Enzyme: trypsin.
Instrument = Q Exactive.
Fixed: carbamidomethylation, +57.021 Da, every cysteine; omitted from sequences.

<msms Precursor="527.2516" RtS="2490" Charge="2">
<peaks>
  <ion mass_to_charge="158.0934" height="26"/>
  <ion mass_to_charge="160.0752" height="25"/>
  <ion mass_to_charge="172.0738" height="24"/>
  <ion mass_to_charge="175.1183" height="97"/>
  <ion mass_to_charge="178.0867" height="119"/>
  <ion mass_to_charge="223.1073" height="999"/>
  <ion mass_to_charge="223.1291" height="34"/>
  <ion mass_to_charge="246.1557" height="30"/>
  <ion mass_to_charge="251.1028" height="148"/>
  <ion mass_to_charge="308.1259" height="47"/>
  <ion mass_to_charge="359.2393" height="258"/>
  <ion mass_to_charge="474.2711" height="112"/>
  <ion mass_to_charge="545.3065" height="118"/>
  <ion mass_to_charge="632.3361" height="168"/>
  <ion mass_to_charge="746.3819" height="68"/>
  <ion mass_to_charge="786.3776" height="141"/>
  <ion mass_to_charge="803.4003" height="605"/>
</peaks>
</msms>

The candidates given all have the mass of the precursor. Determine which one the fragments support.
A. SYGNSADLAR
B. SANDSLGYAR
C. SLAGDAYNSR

SYGNSADLAR, listed as A. Match counts for b and y ions: 10 for A, 2 for B and 1 for C.

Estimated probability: 0.99
Ions assigned: 223.1073 -> a2; 803.4003 -> y8; 359.2393 -> y3; 632.3361 -> y6; 251.1028 -> b2; 786.3776 -> y8-NH3; 545.3065 -> y5; 474.2711 -> y4; 175.1183 -> y1; 746.3819 -> y7; 308.1259 -> b3; 246.1557 -> y2; 158.0934 -> y1-NH3